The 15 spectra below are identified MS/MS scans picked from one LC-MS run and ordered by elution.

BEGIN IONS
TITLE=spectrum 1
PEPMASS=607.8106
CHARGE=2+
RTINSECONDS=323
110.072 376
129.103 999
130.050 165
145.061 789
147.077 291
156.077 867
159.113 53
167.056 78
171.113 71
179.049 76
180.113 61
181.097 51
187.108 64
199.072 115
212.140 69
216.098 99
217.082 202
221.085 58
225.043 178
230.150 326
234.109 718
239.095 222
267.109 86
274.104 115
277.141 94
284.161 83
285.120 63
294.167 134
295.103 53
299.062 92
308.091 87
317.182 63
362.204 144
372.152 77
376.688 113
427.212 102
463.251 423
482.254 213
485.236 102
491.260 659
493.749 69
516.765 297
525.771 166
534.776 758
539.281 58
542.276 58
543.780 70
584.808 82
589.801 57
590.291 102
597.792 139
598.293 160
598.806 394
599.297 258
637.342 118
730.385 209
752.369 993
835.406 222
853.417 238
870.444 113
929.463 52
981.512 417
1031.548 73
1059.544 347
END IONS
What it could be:
- HRETLDTKSQ (firm)
Ion assignments:
y1+: 147.077
y2+: 234.109
y3+: 362.204
y4+: 463.251
y9++: 539.281
b2+: 294.167
b5+: 637.342
b6+: 752.369
b6++: 376.688
b7+: 853.417
b7++: 427.212
b8+: 981.512
b8++: 491.260
b9++: 534.776
y1-NH3+: 130.050
y2-H2O+: 216.098
y2-NH3+: 217.082
y9-H2O+: 1059.544
b2-NH3+: 277.141
b7-H2O+: 835.406
b8-H2O++: 482.254
b9-H2O++: 525.771
precursor-H2O++: 598.806
precursor-NH3++: 599.297
internal-TK-H2O: 212.140
internal-TK: 230.150
internal-TKS: 317.182
imm. H: 110.072

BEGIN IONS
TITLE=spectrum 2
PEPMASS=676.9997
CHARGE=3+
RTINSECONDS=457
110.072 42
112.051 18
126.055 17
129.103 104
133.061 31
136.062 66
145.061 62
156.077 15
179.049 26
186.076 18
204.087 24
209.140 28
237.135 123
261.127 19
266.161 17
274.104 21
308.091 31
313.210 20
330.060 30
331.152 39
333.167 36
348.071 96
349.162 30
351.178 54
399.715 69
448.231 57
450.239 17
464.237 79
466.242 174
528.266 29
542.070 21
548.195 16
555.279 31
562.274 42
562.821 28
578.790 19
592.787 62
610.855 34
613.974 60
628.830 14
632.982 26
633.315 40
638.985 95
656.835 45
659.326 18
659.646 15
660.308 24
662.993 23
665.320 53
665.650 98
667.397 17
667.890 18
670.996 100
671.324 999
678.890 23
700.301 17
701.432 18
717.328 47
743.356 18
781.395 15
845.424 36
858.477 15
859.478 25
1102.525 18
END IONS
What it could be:
- RREGLGEEQEKGARGGEGN (good)
Ion assignments:
y1+: 133.061
y7+: 660.308
y8+: 717.328
y9+: 845.424
y11+: 1102.525
b2+: 313.210
b7++: 399.715
b8++: 464.237
b9++: 528.266
b10++: 592.787
b11++: 656.835
y8-NH3+: 700.301
b7-NH3+: 781.395
precursor-H2O+++: 670.996
precursor-NH3+++: 671.324

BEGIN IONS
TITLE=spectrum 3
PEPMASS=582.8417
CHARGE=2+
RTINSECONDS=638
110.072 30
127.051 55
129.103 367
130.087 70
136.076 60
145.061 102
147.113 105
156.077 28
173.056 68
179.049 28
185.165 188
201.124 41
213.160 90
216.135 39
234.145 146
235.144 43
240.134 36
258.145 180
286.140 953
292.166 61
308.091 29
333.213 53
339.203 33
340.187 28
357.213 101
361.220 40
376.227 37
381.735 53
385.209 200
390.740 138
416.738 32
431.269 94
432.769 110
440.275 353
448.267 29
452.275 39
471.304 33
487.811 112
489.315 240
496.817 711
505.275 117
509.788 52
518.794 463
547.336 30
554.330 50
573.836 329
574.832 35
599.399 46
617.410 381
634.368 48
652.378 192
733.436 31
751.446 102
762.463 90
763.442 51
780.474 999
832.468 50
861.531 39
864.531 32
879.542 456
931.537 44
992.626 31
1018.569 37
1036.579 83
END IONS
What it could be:
- GDIVYKRVSK (firm)
Ion assignments:
y1+: 147.113
y2+: 234.145
y3+: 333.213
y4+: 489.315
y5+: 617.410
y6+: 780.474
y6++: 390.740
y7+: 879.542
y7++: 440.275
y8+: 992.626
y8++: 496.817
y9++: 554.330
b2+: 173.056
b3+: 286.140
b4+: 385.209
b7+: 832.468
b7++: 416.738
b8+: 931.537
b9+: 1018.569
b9++: 509.788
y1-H2O+: 129.103
y1-NH3+: 130.087
y2-H2O+: 216.135
y4-H2O+: 471.304
y5-H2O+: 599.399
y6-H2O+: 762.463
y6-NH3+: 763.442
y6-H2O++: 381.735
y7-H2O+: 861.531
y7-H2O++: 431.269
y8-H2O++: 487.811
a2+: 145.061
a3+: 258.145
a4+: 357.213
precursor-H2O++: 573.836
internal-IV-CO: 185.165
internal-IV: 213.160
internal-YK: 292.166
internal-YKR: 448.267
internal-VYKR: 547.336
imm. Y: 136.076

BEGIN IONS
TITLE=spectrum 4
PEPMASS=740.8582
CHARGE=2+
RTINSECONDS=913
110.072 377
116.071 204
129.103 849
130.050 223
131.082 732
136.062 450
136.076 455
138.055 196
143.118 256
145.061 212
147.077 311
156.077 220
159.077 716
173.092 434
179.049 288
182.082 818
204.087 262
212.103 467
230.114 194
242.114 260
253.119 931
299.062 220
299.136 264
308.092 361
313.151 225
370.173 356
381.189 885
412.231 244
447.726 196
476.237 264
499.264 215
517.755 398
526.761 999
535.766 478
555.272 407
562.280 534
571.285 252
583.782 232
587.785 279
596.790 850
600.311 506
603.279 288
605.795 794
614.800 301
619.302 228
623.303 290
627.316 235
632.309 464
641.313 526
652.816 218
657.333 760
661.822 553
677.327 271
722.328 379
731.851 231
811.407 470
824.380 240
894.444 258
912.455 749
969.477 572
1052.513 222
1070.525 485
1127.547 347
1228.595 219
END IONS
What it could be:
- SAPRSTGPGTGTGTAY (firm)
Ion assignments:
y1+: 182.082
y2+: 253.119
y9+: 824.380
y14++: 661.822
b2+: 159.077
b4+: 412.231
b5+: 499.264
b6+: 600.311
b7+: 657.333
b9+: 811.407
b10+: 912.455
b11+: 969.477
b12+: 1070.525
b12++: 535.766
b13+: 1127.547
b14+: 1228.595
b14++: 614.800
y14-H2O++: 652.816
b10-H2O+: 894.444
b10-H2O++: 447.726
b11-H2O++: 476.237
b12-H2O+: 1052.513
b12-H2O++: 526.761
b13-H2O++: 555.272
b14-H2O++: 605.795
b15-H2O++: 641.313
a2+: 131.082
precursor-H2O++: 731.851
internal-TA: 173.092
internal-GPG: 212.103
internal-GTA: 230.114
internal-TGPG: 313.151
imm. Y: 136.076

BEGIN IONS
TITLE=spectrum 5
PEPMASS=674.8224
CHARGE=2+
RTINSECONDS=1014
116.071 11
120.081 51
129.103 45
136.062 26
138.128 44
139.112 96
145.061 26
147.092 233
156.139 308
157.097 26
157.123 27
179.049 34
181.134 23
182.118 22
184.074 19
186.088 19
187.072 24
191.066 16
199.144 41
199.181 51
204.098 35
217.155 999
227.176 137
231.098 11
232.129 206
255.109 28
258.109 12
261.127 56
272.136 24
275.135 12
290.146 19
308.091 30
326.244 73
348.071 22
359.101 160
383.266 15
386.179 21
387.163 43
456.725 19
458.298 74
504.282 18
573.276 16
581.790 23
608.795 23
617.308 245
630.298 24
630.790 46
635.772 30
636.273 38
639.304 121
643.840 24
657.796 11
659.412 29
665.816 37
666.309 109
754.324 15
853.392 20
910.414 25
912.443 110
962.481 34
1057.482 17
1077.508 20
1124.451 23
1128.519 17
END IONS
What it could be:
- DRDNNRVGFANA (firm)
Ion assignments:
y2+: 204.098
y3+: 275.135
y9+: 962.481
y10+: 1077.508
y11++: 617.308
b2+: 272.136
b3+: 387.163
b6++: 386.179
b10++: 573.276
b11++: 630.298
y2-H2O+: 186.088
y2-NH3+: 187.072
y3-NH3+: 258.109
y11-NH3++: 608.795
b2-NH3+: 255.109
b6-NH3+: 754.324
b7-NH3+: 853.392
b8-NH3+: 910.414
b9-NH3+: 1057.482
b10-NH3+: 1128.519
precursor-H2O++: 665.816
precursor-NH3++: 666.309
imm. F: 120.081

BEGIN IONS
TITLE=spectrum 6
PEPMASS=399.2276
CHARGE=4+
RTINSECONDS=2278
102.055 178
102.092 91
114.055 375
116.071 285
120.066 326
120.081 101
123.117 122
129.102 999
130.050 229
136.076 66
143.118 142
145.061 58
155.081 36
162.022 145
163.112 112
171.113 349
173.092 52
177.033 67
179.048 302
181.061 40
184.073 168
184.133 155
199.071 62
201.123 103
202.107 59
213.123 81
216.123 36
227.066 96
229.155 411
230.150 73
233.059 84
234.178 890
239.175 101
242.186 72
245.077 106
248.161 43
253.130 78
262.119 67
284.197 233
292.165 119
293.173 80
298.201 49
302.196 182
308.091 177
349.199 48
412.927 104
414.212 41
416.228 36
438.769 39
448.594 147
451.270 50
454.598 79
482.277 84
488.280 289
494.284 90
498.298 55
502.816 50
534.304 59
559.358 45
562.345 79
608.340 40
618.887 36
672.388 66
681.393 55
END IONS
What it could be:
- (+42.01)-AEDIKTKIKNYKT (firm)
Ion assignments:
y1+: 120.066
y2+: 248.161
y8++: 498.298
y9++: 562.345
y10++: 618.887
y10+++: 412.927
y11+++: 451.270
y12+++: 494.284
b1+: 114.055
y1-H2O+: 102.055
y2-H2O+: 230.150
y2-NH3++: 116.071
y7-H2O++: 438.769
imm. Y: 136.076

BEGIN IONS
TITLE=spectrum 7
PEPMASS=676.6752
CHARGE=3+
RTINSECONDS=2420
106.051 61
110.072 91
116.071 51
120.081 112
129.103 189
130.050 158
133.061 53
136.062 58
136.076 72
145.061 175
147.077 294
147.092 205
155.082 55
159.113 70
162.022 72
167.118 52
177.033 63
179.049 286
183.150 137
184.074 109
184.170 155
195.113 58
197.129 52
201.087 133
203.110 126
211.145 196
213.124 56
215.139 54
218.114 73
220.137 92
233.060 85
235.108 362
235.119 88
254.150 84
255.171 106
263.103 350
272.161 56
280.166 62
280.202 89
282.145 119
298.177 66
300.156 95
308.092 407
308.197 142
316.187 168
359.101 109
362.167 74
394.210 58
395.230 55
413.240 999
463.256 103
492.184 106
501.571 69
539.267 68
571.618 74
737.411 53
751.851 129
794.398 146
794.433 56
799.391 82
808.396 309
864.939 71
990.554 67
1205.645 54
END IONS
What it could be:
- (+42.01)-ASVSTHGNQEKSPHLPPLS (good)
Ion assignments:
y1+: 106.051
y3+: 316.187
y4+: 413.240
y16++: 864.939
b2+: 201.087
b3+: 300.156
b14++: 751.851
b15++: 808.396
y3-H2O+: 298.177
y4-H2O+: 395.230
b3-H2O+: 282.145
b15-H2O++: 799.391
a3+: 272.161
internal-LPP: 308.197
imm. H: 110.072

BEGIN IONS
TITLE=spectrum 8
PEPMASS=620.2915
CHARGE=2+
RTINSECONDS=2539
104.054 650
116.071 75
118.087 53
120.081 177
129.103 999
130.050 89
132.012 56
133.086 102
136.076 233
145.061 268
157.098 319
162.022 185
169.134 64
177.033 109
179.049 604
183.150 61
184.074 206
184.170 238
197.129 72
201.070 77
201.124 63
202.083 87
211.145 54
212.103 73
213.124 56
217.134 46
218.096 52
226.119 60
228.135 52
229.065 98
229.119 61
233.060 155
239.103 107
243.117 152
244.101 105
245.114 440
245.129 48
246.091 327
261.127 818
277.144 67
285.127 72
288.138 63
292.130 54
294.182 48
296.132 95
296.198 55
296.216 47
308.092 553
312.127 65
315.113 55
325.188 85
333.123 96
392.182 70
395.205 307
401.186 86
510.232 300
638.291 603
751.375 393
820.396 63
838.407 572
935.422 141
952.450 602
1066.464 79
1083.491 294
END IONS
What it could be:
- GVMNSLQDRYG (firm)
Ion assignments:
y2+: 239.103
y3+: 395.205
y4+: 510.232
y5+: 638.291
y6+: 751.375
y7+: 838.407
y8+: 952.450
y9+: 1083.491
b2+: 157.098
b3+: 288.138
y7-H2O+: 820.396
y8-NH3+: 935.422
y9-NH3+: 1066.464
a2+: 129.103
internal-NS-H2O: 184.074
internal-SL: 201.124
internal-NS: 202.083
internal-MN-CO: 218.096
internal-MN: 246.091
internal-MNS-H2O: 315.113
internal-MNS: 333.123
imm. M: 104.054
imm. Y: 136.076

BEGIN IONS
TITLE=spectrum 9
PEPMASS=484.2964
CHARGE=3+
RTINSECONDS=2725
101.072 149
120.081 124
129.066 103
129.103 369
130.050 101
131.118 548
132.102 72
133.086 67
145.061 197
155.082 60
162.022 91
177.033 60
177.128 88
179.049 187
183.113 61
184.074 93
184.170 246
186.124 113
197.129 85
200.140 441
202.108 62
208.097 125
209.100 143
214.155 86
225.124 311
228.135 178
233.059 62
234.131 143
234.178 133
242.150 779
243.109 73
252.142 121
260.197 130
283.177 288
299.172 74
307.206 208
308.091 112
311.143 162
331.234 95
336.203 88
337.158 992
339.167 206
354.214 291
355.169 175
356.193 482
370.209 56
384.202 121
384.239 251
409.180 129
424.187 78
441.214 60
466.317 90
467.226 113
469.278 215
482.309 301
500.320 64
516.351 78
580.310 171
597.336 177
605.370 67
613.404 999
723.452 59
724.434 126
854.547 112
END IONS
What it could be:
- LQNLQLQPGKAKL (firm)
Ion assignments:
y1+: 132.102
y2+: 260.197
y3+: 331.234
y5+: 516.351
y6+: 613.404
y6++: 307.206
y8+: 854.547
y11++: 605.370
b2+: 242.150
b3+: 356.193
b4+: 469.278
b5+: 597.336
y7-NH3+: 724.434
b2-NH3+: 225.124
b3-NH3+: 339.167
b5-NH3+: 580.310
a2+: 214.155
internal-PGK: 283.177
internal-PGKA: 354.214
internal-QLQ: 370.209
internal-PGKAK: 482.309
imm. Q: 101.072

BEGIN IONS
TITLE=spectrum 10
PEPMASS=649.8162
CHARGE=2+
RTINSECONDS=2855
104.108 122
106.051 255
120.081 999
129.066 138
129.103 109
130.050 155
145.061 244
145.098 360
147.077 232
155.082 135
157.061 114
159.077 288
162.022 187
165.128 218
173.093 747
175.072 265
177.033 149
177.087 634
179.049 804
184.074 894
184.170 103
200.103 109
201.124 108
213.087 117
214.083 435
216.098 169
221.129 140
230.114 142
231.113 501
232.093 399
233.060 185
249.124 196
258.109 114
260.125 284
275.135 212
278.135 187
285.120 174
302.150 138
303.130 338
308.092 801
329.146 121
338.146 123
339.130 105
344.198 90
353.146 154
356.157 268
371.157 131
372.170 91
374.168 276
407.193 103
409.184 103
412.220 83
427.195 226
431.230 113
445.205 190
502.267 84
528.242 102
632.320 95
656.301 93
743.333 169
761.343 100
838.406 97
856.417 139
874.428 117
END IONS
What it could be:
- SSGAAATQSLFTAS (firm)
Ion assignments:
y1+: 106.051
y2+: 177.087
y3+: 278.135
b2+: 175.072
b3+: 232.093
b4+: 303.130
b5+: 374.168
b6+: 445.205
b9+: 761.343
b10+: 874.428
y2-H2O+: 159.077
y3-H2O+: 260.125
y4-H2O+: 407.193
b2-H2O+: 157.061
b3-H2O+: 214.083
b4-H2O+: 285.120
b5-H2O+: 356.157
b6-H2O+: 427.195
b7-H2O+: 528.242
b8-H2O+: 656.301
b9-H2O+: 743.333
b10-H2O+: 856.417
a2+: 147.077
a4+: 275.135
internal-GA: 129.066
internal-SG: 145.061
internal-AT-CO: 145.098
internal-AT-H2O: 155.082
internal-AT: 173.093
internal-GAA: 200.103
internal-SL: 201.124
internal-QS: 216.098
internal-FT-CO: 221.129
internal-TQ: 230.114
internal-FT-H2O: 231.113
internal-FT: 249.124
imm. F: 120.081

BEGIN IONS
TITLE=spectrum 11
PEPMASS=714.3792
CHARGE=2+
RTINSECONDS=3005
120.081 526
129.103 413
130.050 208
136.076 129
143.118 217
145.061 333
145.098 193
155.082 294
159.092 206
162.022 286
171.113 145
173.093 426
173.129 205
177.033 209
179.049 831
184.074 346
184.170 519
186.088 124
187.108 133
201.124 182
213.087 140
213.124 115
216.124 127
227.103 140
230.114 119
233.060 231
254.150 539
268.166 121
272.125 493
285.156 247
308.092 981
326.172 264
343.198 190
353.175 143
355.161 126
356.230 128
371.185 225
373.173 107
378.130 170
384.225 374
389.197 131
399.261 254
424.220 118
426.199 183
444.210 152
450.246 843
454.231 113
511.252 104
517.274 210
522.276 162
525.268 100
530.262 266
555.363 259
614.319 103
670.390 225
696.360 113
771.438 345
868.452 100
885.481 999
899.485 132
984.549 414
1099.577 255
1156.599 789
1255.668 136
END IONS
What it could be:
- ATVGDVNTDRPGLL (firm)
Ion assignments:
y4+: 399.261
y5+: 555.363
y6+: 670.390
y7+: 771.438
y8+: 885.481
y9+: 984.549
y10+: 1099.577
y11+: 1156.599
y12+: 1255.668
b2+: 173.093
b5+: 444.210
y8-NH3+: 868.452
b2-H2O+: 155.082
b3-H2O+: 254.150
b5-H2O+: 426.199
b6-H2O+: 525.268
a2+: 145.098
internal-PGL: 268.166
internal-VGD: 272.125
internal-TVGD: 373.173

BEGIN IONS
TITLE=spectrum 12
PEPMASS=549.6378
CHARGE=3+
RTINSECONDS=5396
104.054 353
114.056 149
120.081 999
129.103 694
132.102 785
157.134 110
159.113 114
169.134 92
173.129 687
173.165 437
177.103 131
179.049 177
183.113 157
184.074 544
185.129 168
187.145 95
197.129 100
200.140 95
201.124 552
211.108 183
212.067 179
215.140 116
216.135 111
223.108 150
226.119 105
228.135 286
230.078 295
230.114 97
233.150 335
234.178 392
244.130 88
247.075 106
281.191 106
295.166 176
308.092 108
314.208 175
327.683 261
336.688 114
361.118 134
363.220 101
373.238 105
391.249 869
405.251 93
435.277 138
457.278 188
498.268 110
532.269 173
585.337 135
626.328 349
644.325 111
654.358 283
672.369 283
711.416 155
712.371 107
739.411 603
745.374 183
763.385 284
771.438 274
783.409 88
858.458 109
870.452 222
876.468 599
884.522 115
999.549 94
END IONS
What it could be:
- KTQVQSVIDKASETL (firm)
Ion assignments:
y1+: 132.102
y2+: 233.150
y7+: 763.385
y8+: 876.468
b4+: 457.278
b5+: 585.337
b6+: 672.369
b6++: 336.688
b7+: 771.438
b8+: 884.522
b9+: 999.549
y2-H2O+: 215.140
y7-H2O+: 745.374
y8-H2O+: 858.458
b6-H2O+: 654.358
b6-H2O++: 327.683

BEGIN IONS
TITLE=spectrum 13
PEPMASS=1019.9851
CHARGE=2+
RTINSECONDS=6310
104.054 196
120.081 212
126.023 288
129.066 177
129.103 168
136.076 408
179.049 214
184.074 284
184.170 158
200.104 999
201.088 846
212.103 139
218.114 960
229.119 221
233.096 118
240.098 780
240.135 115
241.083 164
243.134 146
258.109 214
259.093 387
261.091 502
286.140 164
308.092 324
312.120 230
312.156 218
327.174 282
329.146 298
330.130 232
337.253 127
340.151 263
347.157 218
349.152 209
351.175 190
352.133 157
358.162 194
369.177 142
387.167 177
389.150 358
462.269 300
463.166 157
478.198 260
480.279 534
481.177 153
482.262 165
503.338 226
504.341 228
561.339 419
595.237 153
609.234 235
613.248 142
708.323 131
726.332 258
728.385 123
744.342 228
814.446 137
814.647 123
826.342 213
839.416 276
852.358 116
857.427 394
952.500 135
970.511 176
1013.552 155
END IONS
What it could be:
- EEVEGSLLLGSVQGYMEQA (firm)
Ion assignments:
y2+: 218.114
y3+: 347.157
y4+: 478.198
y7+: 826.342
b2+: 259.093
b3+: 358.162
b7+: 744.342
b8+: 857.427
b9+: 970.511
y2-H2O+: 200.104
y2-NH3+: 201.088
y3-H2O+: 329.146
y3-NH3+: 330.130
b2-H2O+: 241.083
b3-H2O+: 340.151
b6-H2O+: 613.248
b7-H2O+: 726.332
b8-H2O+: 839.416
b9-H2O+: 952.500
internal-VEG: 286.140
internal-QGY: 349.152
internal-GYM: 352.133
internal-MEQ: 389.150
internal-GYME: 481.177
imm. M: 104.054
imm. Y: 136.076

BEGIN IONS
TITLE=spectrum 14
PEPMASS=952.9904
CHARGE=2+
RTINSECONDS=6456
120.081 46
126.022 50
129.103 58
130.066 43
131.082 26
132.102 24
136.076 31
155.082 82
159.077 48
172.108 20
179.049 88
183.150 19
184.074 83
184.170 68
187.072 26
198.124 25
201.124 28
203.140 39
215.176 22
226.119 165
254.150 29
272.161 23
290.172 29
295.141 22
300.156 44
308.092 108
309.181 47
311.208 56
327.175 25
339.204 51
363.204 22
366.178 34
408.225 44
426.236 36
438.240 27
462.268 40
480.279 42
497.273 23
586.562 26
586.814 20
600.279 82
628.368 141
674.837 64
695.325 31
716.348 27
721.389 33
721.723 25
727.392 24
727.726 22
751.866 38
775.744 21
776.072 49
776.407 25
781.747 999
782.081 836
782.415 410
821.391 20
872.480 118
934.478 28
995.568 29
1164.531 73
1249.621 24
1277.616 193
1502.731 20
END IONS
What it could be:
- DALANAAGHLDDLPGALSAL (firm)
Ion assignments:
y1+: 132.102
y2+: 203.140
y3+: 290.172
y7+: 628.368
b2+: 187.072
b3+: 300.156
b9+: 821.391
b10+: 934.478
b12+: 1164.531
b13+: 1277.616
b15++: 716.348
b16+: 1502.731
b16++: 751.866
a2+: 159.077
a3+: 272.161
a13+: 1249.621

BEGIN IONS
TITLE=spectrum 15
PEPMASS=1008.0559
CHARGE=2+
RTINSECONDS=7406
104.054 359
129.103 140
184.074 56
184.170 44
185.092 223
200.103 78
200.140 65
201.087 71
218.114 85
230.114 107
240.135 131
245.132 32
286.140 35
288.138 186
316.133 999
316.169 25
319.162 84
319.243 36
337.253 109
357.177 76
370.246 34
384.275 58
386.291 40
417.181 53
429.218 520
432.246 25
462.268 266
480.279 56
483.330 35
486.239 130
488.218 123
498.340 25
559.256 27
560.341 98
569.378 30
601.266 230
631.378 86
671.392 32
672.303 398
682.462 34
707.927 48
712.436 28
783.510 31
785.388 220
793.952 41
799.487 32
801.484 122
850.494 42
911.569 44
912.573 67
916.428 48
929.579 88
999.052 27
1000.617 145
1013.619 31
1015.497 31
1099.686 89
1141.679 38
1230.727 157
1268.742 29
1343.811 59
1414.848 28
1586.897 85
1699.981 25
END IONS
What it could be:
- (+42.01)-AAMLGDAIMVAKGLAKLTQA (firm)
Ion assignments:
y2+: 218.114
y3+: 319.162
y4+: 432.246
y5+: 560.341
y6+: 631.378
y8+: 801.484
y9+: 929.579
y10+: 1000.617
y11+: 1099.686
y12+: 1230.727
y13+: 1343.811
y14+: 1414.848
y14++: 707.927
y16+: 1586.897
y16++: 793.952
y17+: 1699.981
y17++: 850.494
b2+: 185.092
b3+: 316.133
b4+: 429.218
b5+: 486.239
b6+: 601.266
b7+: 672.303
b8+: 785.388
b9+: 916.428
b10+: 1015.497
y2-H2O+: 200.103
y2-NH3+: 201.087
y9-H2O+: 911.569
a3+: 288.138
precursor-H2O++: 999.052
internal-AK: 200.140
internal-TQ: 230.114
internal-ML: 245.132
internal-LGD: 286.140
internal-AML: 316.169
internal-LGDA: 357.177
internal-AKGL: 370.246
internal-MLGD: 417.181
imm. M: 104.054

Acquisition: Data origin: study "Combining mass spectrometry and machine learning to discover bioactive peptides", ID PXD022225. The sample is from Mus musculus. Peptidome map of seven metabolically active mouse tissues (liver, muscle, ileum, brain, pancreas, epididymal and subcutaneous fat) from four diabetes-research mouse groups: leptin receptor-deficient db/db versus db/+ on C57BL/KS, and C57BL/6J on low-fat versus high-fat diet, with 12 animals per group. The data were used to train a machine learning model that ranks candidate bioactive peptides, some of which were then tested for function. Protease: none. Fragmentation technique: HCD.